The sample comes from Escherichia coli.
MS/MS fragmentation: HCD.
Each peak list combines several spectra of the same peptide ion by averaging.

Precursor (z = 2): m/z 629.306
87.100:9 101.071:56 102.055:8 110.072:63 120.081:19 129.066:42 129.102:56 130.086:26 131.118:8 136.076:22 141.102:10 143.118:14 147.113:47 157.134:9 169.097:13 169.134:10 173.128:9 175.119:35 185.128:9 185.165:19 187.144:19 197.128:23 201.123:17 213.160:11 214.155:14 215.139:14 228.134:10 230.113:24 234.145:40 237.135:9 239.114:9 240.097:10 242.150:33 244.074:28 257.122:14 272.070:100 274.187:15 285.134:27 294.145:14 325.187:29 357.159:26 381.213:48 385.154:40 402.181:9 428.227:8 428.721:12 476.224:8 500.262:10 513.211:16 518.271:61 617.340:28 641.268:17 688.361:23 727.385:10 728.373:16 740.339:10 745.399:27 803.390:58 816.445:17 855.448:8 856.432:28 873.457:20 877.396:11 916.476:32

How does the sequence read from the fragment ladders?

Precursor at m/z 629.306 and 2+, hence neutral mass 1256.597 Da.

The y series goes from the C-terminus, and its starting value is water plus a proton (19.018):
y1 147.113: +128.095 = K
y2 234.145: +87.032 = S
y3 381.213: +147.068 = F
y4 518.271: +137.058 = H
y5 617.340: +99.069 = V
y6 745.399: +128.059 = Q
y7 873.457: +128.058 = Q
The last y ion falls 384.15 short of MH+, which corresponds to a gap, not read here

b ions read from the N-terminal end; the starting point is a proton (1.007):
b? 272.070: +271.063 = a gap, not read here
b? 385.154: +113.084 = L/I
b? 513.211: +128.057 = Q
b? 641.268: +128.057 = Q
b? 740.339: +99.071 = V
b? 877.396: +137.057 = H
The last b ion falls 362.20 short of MH+ minus water, which corresponds to a gap, not read here

Together the steps give <gap 271.063>LQQVHFSK, with each open stretch written as its mass. Each L may be isoleucine.

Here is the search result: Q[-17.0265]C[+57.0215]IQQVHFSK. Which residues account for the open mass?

271.063: Q[-17.0265]C[+57.0215], 271.063 by calculation
Total: 1256.597 Da calculated, 1256.597 Da from the precursor.

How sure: 0.99
Peak annotations:
m/z 272.070: b2
m/z 110.072: immonium H
m/z 518.271: y4
m/z 129.102: y1-H2O
m/z 101.071: immonium Q
m/z 381.213: y3
m/z 147.113: y1
m/z 234.145: y2
m/z 385.154: b3
m/z 242.150: IQ internal
m/z 617.340: y5
m/z 244.074: a2
m/z 856.432: y7-NH3
m/z 285.134: HF internal
m/z 745.399: y6
m/z 130.086: y1-NH3
m/z 357.159: a3
m/z 873.457: y7
m/z 120.081: immonium F
m/z 641.268: b5
m/z 728.373: y6-NH3
m/z 513.211: b4
m/z 214.155: IQ-CO internal
m/z 257.122: QQ internal
m/z 428.721: y7-NH3++
m/z 877.396: b7
m/z 228.134: QV internal
m/z 500.262: y4-H2O
m/z 740.339: b6
m/z 727.385: y6-H2O
m/z 402.181: C[+57.0215]IQ internal
m/z 237.135: VH internal
m/z 428.227: y7-H2O++
m/z 855.448: y7-H2O